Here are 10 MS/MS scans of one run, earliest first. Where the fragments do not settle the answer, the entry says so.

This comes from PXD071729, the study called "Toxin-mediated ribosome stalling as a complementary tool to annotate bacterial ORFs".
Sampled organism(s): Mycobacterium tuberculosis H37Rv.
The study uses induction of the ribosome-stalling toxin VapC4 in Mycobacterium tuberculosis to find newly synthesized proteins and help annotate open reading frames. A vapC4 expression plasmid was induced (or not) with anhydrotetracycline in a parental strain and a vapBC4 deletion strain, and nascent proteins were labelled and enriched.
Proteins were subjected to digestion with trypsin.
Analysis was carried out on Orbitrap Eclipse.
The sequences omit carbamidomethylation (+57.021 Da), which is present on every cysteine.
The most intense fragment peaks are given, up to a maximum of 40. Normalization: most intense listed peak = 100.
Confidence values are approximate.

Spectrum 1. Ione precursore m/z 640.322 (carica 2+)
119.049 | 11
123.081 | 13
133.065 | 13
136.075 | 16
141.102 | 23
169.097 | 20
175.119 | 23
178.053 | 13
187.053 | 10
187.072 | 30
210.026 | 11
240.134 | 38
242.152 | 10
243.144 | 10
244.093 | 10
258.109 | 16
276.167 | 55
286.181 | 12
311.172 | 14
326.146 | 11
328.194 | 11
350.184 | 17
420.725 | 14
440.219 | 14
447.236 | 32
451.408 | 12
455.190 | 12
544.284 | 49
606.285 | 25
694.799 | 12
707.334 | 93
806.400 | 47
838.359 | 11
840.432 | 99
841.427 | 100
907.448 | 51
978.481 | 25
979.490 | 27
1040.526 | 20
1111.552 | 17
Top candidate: APAAQ[+0.9840]PAQPGSAGR - near certain
Chemical formula: C53H86N18O19
Matched intensity: 35%
Fragment assignments: 141.102 = a2, 169.097 = b2, 175.119 = y1, 240.134 = b3, 311.172 = b4, 420.725 = y9++, 440.219 = b5, 447.236 = y5, 544.284 = y6, 840.432 = y9, 1040.526 = y11, 1111.552 = y12

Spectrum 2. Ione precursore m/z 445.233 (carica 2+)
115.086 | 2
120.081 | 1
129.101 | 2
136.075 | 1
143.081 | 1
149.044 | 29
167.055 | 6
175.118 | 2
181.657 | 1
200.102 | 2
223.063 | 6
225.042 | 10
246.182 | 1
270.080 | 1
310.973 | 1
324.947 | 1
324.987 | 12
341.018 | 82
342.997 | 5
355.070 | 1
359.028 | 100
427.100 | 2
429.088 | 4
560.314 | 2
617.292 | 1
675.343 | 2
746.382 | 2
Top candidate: AAADGQTVR as its M+1 isotope - likely
Fragment assignments: 115.086 = a2, 143.081 = b2, 175.118 = y1, 560.314 = y5, 675.343 = y6, 746.382 = y7

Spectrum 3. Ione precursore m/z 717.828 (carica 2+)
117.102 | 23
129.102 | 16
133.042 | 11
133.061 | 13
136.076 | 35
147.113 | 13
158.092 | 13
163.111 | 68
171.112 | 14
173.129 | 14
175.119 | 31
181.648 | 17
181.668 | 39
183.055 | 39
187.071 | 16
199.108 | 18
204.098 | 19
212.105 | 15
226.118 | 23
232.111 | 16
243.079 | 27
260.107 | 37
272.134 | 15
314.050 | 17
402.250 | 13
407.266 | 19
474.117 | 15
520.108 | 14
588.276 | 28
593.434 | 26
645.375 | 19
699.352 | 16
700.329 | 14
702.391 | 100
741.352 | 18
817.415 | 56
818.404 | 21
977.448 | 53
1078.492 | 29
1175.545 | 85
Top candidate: VCPTCN[+0.9840]GSGVINR - near certain
Chemical formula: C56H95N19O21S2
Matched intensity: 50%
Fragment assignments: 133.042 = immonium C(cam), 158.092 = y1-NH3, 171.112 = int PT-CO, 175.119 = y1, 199.108 = int PT, 232.111 = a2, 260.107 = b2, 272.134 = y2-NH3, 402.250 = y3, 588.276 = y11++, 645.375 = y6, 702.391 = y7, 817.415 = y8, 977.448 = y9, 1078.492 = y10, 1175.545 = y11

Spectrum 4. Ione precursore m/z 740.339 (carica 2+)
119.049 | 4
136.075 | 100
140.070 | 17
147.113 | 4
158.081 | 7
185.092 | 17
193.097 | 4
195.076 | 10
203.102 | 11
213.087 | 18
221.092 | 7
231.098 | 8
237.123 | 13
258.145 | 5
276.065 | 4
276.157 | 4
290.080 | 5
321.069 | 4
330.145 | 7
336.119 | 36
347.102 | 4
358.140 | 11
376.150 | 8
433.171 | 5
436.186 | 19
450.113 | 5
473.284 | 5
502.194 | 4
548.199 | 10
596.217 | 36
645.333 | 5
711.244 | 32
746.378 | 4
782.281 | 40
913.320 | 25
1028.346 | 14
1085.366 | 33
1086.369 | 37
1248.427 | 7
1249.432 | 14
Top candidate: EGTEGPYTGN[+0.9840]GGAIR - toss-up / ETGEGPYTGN[+0.9840]GGAIR - long shot
Fragment assignments under the best match: 136.075 = immonium Y, 473.284 = y5, 645.333 = y7, 746.378 = y8

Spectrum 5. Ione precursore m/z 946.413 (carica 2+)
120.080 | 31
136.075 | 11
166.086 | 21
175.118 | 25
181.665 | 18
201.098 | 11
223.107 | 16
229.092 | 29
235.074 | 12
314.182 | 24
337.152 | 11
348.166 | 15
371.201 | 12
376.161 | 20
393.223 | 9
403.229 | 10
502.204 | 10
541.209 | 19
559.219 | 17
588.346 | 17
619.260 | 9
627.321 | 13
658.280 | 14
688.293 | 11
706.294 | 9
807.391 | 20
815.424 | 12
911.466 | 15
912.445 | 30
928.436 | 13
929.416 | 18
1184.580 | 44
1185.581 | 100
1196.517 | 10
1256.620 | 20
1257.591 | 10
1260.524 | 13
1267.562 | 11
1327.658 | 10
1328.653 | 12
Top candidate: ISTEEANEQM[+15.9949]DAYFAR as its M+1 isotope - toss-up
Fragment assignments: 120.080 = immonium F, 136.075 = immonium Y, 175.118 = y1, 393.223 = y3, 627.321 = y5, 1260.524 = y10, 1267.562 = y11-CH4SO

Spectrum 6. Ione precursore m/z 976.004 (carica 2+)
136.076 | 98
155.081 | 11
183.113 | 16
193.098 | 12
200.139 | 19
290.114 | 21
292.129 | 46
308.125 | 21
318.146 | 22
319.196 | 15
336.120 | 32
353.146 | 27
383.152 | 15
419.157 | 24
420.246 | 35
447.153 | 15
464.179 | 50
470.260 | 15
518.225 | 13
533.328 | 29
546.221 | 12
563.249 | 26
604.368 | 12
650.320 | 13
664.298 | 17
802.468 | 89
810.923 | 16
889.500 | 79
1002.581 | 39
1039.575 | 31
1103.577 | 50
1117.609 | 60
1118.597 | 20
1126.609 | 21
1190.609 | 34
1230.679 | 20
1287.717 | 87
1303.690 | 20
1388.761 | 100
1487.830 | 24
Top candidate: N[+0.9840]GYQVTGLDISPTALTTAK - very likely
Chemical formula: C85H139N21O31
Matched intensity: 71%
Fragment assignments: 136.076 = immonium Y, 200.139 = y2-H2O, 292.129 = int YQ, 308.125 = a3, 319.196 = y3, 336.120 = b3, 420.246 = y4, 447.153 = b4-NH3, 464.179 = b4, 533.328 = y5, 546.221 = b5-NH3, 563.249 = b5, 604.368 = y6, 664.298 = b6, 802.468 = y8, 889.500 = y9, 1002.581 = y10, 1117.609 = y11, 1230.679 = y12, 1287.717 = y13, 1388.761 = y14, 1487.830 = y15

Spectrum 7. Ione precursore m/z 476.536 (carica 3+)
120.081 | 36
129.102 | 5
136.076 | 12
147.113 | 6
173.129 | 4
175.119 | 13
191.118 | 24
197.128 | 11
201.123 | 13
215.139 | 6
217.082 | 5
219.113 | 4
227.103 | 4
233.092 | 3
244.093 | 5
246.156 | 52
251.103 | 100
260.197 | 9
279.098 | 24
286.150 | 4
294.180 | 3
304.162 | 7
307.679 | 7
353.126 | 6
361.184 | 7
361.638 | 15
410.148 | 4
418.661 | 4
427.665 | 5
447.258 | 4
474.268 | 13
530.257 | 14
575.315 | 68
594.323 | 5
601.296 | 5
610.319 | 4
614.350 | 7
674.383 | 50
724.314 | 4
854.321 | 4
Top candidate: DGAGPDEPDDPWR as its M+1 isotope - long shot
Fragment assignments: 175.119 = y1, 244.093 = b3, 854.321 = b9

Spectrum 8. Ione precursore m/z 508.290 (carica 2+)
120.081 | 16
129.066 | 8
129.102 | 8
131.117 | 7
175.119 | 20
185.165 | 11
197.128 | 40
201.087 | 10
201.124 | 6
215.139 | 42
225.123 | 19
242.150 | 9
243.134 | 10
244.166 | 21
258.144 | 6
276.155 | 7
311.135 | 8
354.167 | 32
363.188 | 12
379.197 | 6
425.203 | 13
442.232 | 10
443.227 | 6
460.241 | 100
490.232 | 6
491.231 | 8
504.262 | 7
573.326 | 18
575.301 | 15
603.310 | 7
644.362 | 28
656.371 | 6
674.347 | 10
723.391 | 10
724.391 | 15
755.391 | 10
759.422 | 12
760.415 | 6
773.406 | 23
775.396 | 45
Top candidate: AALADLERR as its M+1 isotope - toss-up
Fragment assignments: 175.119 = y1, 442.232 = b5, 443.227 = y3-NH3, 759.422 = y6

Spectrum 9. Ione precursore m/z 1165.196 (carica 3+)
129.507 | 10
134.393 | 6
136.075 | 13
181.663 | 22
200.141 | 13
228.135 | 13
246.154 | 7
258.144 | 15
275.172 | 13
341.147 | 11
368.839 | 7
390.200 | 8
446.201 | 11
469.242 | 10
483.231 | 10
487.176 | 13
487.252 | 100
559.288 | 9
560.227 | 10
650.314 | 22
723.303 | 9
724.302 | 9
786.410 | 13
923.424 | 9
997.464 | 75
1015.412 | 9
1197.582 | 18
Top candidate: GTDTGQACQIQM[+15.9949]SDPAYNINISLPSYYPDQK as its M+2 isotope - toss-up
Fragment assignments: 136.075 = immonium Y, 200.141 = int NI-CO, 228.135 = int NI, 258.144 = y2-NH3, 275.172 = y2, 341.147 = int PDQ, 390.200 = y3, 446.201 = int PAYN, 469.242 = y4-H2O, 487.252 = y4, 559.288 = int PAYNI, 560.227 = b6, 650.314 = y5, 723.303 = int PSYYPD, 724.302 = int PSYYPD isotope, 997.464 = y8, 1015.412 = b10-NH3, 1197.582 = y10

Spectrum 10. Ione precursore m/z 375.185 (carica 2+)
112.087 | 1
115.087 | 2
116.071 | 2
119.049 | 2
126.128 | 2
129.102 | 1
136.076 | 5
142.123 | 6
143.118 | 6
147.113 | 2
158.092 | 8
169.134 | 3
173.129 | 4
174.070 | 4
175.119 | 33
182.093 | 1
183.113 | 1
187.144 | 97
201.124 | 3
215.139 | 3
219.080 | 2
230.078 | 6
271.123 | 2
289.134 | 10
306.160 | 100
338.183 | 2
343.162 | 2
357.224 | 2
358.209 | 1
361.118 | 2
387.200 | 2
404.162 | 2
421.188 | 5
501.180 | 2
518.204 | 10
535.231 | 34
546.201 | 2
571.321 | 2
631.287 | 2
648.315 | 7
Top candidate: TGSPTMR - long shot / NDLSSGR as its M+1 isotope - long shot
Fragment assignments under the best match: 112.087 = immonium R-NH3, 158.092 = y1-NH3, 175.119 = y1, 289.134 = y2-NH3, 306.160 = y2, 343.162 = b4, 631.287 = y6-NH3, 648.315 = y6